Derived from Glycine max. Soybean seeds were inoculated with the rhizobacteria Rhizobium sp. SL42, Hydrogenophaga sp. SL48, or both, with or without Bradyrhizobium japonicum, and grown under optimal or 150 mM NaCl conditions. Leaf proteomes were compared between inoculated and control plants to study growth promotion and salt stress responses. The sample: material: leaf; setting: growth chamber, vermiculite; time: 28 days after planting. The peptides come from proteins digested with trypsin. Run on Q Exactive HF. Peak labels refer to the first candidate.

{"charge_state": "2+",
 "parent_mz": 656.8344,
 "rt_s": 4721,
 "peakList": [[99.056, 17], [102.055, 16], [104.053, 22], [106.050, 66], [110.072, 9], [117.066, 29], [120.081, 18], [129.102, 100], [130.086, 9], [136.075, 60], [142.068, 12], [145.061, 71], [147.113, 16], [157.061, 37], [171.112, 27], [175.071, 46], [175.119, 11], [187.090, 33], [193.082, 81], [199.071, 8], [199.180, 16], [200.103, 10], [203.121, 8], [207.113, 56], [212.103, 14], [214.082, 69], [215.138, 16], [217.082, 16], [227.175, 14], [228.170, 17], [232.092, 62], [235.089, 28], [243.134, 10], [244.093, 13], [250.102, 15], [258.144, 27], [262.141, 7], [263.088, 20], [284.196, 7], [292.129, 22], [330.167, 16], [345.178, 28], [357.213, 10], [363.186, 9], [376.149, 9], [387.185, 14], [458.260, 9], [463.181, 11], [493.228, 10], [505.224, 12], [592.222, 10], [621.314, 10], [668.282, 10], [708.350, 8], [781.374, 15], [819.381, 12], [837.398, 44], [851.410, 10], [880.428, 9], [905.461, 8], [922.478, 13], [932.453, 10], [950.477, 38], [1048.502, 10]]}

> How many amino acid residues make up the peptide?
12 residues in total.

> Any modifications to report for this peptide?
Modifications to report: none.

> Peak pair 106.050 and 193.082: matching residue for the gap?
The interval measures 87.032 and matches serine (S), residue mass 87.032.

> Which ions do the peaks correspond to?
  106.050 y1 +S
  193.082 y2 +S
  250.102 y3 +G
  363.186 y4 +L
  228.170 b2 +VK
  357.213 b3 +E
  458.260 b4 +T
  621.314 b5 +Y
  708.350 b6 +S
  837.398 b7 +E
  950.477 b8 +I
  175.071 y2-H2O
  232.092 y3-H2O
  345.178 y4-H2O
  819.381 b7-H2O
  258.144 internal-LGS
  284.196 internal-ILG
  330.167 internal-SEI
  493.228 internal-YSEI
  102.055 imm(E)
  136.075 imm(Y)

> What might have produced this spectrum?
#1 VKETYSEILGSS (very strong, 99%)

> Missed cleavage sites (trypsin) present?
missed=1; after K2.